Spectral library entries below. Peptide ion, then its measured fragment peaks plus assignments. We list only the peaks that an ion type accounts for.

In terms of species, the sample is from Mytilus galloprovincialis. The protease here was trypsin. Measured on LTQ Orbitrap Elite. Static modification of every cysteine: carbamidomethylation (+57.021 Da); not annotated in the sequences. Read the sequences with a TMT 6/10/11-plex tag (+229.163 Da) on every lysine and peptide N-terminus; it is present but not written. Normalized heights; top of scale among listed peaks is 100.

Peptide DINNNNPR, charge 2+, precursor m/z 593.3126
112.0865 | 9.8 (immonium R-NH3) / 158.0923 | 15.4 (y1-NH3) / 175.1189 | 42.0 (y1) / 230.1703 | 54.3 (cleaved tag) / 255.1449 | 100.0 (y2-NH3)
272.1713 | 50.1 (y2) / 343.1357 | 7.7 (int. NNN) / 345.1967 | 73.1 (b1) / 369.1881 | 20.2 (y3-NH3) / 430.2847 | 25.3 (a2)
458.2804 | 31.3 (b2) / 483.2313 | 11.4 (y4-NH3) / 572.3229 | 65.6 (b3) / 597.2750 | 8.2 (y5-NH3) / 658.3711 | 18.8 (a4)
686.3671 | 53.7 (b4) / 728.3413 | 15.5 (y6) / 772.4130 | 25.1 (a5) / 783.3828 | 12.8 (b5-NH3) / 800.4104 | 43.9 (b5)
841.4258 | 63.5 (y7) / 914.4466 | 11.8 (b6)
Probability: 0.99

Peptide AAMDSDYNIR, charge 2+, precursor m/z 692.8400
136.0759 | 63.5 (immonium Y) / 158.0929 | 9.5 (y1-NH3) / 175.1189 | 42.7 (y1) / 230.1703 | 70.9 (cleaved tag) / 271.1769 | 15.3 (y2-NH3)
273.2125 | 25.8 (a1) / 288.2041 | 7.2 (y2) / 300.0837 | 4.9 (int. DSD-H2O) / 301.2072 | 23.1 (b1) / 318.0938 | 6.8 (int. DSD)
318.1132 | 6.3 (int. AMD) / 344.2504 | 7.6 (a2) / 372.2441 | 21.8 (b2) / 385.2195 | 14.3 (y3-NH3) / 449.1332 | 10.5 (int. MDSD)
503.2849 | 16.0 (b3) / 565.3100 | 66.3 (y4) / 618.3107 | 33.6 (b4) / 705.3437 | 10.1 (b5) / 767.3692 | 49.6 (y6)
820.3714 | 100.0 (b6) / 1084.4661 | 10.9 (y9) / 1097.4670 | 8.6 (b8)
Probability: 0.99

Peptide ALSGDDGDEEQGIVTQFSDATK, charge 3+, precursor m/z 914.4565
102.0548 | 27.3 (immonium E) / 120.0807 | 13.5 (immonium F) / 230.1702 | 96.3 (cleaved tag) / 301.2065 | 21.8 (b1) / 376.2755 | 36.6 (y1)
414.2919 | 29.3 (b2) / 477.3219 | 28.0 (y2) / 501.3221 | 17.1 (b3) / 548.3574 | 35.2 (y3) / 673.3690 | 39.6 (b5)
750.4180 | 34.3 (y5) / 788.3967 | 31.6 (b6) / 845.4200 | 17.6 (b7) / 897.4826 | 41.8 (y6) / 960.4464 | 100.0 (b8)
1071.4785 | 20.1 (b9-H2O) / 1089.4807 | 29.1 (b9) / 1346.5699 | 18.1 (b11) / 1403.5974 | 57.8 (b12)
Probability: 0.99

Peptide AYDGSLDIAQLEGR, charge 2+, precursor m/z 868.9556
101.0709 | 9.7 (immonium Q) / 136.0755 | 10.2 (immonium Y) / 175.1193 | 24.3 (y1) / 230.1703 | 68.9 (cleaved tag) / 232.1398 | 33.3 (y2)
273.2122 | 22.7 (a1) / 301.2081 | 27.7 (b1) / 313.1879 | 14.9 (int. IAQ) / 361.1842 | 10.1 (y3) / 474.2679 | 14.3 (y4)
579.2979 | 15.1 (b3) / 585.2979 | 10.0 (y5-NH3) / 636.3131 | 13.6 (b4) / 723.3499 | 21.2 (b5) / 786.4498 | 62.0 (y7)
883.4560 | 10.8 (y8-H2O) / 901.4658 | 18.7 (y8) / 951.4620 | 100.0 (b7) / 1064.5359 | 21.7 (b8) / 1158.5997 | 37.4 (y11)
1273.6415 | 18.6 (y12)
Probability: 0.99

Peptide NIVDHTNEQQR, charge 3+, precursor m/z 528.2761
110.0711 | 100.0 (immonium H) / 158.0922 | 7.6 (y1-NH3) / 175.1190 | 27.6 (y1) / 211.1189 | 5.4 (int. HT-CO) / 216.0976 | 3.8 (int. TN)
225.0977 | 6.3 (int. DH-CO) / 230.1704 | 23.9 (cleaved tag) / 239.1143 | 7.5 (int. HT) / 253.0925 | 6.3 (int. DH) / 286.1506 | 7.1 (y2-NH3)
303.1774 | 4.8 (y2) / 316.2183 | 9.2 (a1) / 344.2131 | 44.0 (b1) / 352.1609 | 3.2 (int. VDH) / 414.2087 | 3.3 (y3-NH3)
429.3021 | 17.3 (a2) / 431.2366 | 9.0 (y3) / 457.2977 | 50.0 (b2) / 542.2648 | 3.2 (y4-H2O) / 556.3666 | 12.6 (b3)
560.2786 | 11.2 (y4) / 657.2927 | 10.1 (y5-NH3) / 671.3922 | 72.6 (b4) / 674.3225 | 25.9 (y5) / 775.3695 | 28.2 (y6)
1027.4548 | 5.8 (y8)
Probability: 0.99

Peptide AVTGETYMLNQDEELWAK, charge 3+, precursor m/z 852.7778
136.0762 | 81.8 (immonium Y) / 159.0921 | 43.3 (immonium W) / 230.1706 | 58.5 (cleaved tag) / 376.2765 | 54.1 (y1) / 400.2777 | 42.6 (b2)
447.3148 | 100.0 (y2) / 558.3422 | 45.9 (b4) / 633.3974 | 97.2 (y3) / 687.3904 | 73.1 (b5) / 770.4265 | 30.5 (b6-H2O)
788.4355 | 71.8 (b6) / 923.5055 | 37.0 (a7) / 933.4859 | 44.7 (b7-H2O) / 951.5015 | 32.5 (b7) / 1082.5367 | 72.0 (b8)
Probability: 0.90